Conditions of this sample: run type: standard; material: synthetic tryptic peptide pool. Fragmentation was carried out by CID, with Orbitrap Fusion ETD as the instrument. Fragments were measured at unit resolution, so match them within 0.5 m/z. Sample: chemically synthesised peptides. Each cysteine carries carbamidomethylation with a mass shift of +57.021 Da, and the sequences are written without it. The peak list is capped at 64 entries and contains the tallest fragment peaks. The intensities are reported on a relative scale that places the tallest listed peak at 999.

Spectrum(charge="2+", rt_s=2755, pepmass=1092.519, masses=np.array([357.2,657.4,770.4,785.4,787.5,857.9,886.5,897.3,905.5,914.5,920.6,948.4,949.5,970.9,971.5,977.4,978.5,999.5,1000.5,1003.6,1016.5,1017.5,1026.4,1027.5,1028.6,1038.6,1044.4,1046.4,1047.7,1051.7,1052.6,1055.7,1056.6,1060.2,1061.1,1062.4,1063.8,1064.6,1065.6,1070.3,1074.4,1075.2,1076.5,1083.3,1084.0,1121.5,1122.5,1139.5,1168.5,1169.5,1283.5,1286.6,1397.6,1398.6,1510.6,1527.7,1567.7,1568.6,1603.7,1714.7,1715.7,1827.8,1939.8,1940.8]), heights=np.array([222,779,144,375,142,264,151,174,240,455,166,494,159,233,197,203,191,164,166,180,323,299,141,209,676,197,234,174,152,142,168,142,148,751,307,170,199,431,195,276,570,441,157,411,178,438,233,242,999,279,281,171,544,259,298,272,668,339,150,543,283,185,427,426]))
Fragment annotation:
b3	357.2
y5	657.4
b7-NH3	770.4
y7	785.4
b7	787.5
y15++	857.9
y16-H2O++	905.5
y16++	914.5
y8	948.4
y8 isotope	949.5
y17++	970.9
b9-NH3	999.5
b9	1016.5
y18-H2O++	1026.4
b10-NH3	1056.6
p-H2O++	1083.3
y10	1168.5
y10 isotope	1169.5
y11	1283.5
y12	1397.6
y12 isotope	1398.6
y13	1510.6
b14	1527.7
y14	1567.7
y14 isotope	1568.6
y15	1714.7
y15 isotope	1715.7
y16	1827.8
Putative peptide: NEIIFGLNDGYYGAPFEHK, 0.90
Modifications: none
Chemical formula: C102H142N24O30
Theoretical neutral mass: 2183.0324 Da
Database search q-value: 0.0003
Neutral mass: 2183.023 Da
Termini: one end was not made by the enzyme
Residues whose order the peaks leave open: N1-E2, G10-Y11, G13-A14, P15-K19